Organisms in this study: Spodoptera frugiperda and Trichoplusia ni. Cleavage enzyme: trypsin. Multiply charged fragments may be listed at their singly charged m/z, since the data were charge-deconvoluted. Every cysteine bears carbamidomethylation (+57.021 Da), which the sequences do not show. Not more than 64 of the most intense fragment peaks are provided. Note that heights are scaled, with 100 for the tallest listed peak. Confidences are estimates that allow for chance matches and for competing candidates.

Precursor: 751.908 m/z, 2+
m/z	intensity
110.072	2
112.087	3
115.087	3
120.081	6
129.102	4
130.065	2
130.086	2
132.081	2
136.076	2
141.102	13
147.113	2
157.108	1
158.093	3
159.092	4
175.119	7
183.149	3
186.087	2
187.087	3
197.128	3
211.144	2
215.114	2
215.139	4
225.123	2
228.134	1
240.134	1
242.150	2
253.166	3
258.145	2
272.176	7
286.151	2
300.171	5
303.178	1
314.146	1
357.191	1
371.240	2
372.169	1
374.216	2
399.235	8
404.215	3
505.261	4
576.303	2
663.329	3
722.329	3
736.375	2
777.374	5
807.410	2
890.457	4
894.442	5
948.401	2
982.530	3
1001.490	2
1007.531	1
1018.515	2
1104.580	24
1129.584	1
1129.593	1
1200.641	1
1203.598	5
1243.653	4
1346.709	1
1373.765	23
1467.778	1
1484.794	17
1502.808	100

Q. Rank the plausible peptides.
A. ELRPLSASQFAAGR - 99%

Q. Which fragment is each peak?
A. 175.12: y1+ +R, 303.18: y3+ +AG, 374.22: y4+ +A, 736.38: y7+ +SQF, 807.41: y8+ +A, 894.44: y9+ +S, 1007.53: y10+ +L, 1104.58: y11+ +P, 1373.77: y13+ +LR, 399.24: b3+ +ELR, 982.53: b9+, 1129.59: b10+ +F, 1200.64: b11+ +A, 157.11: y1-H2O+, 158.09: y1-NH3+, 215.11: y2-NH3+, 286.15: y3-NH3+, 357.19: y4-NH3+, 1243.65: y12-NH3+, 225.12: b2-H2O+, 215.14: a2+, 371.24: a3+, 1502.81: parent+, 112.09: imm(R-NH3), 120.08: imm(F)

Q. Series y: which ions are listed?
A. y1, y3, y4, y7, y8, y9, y10, y11 and y13.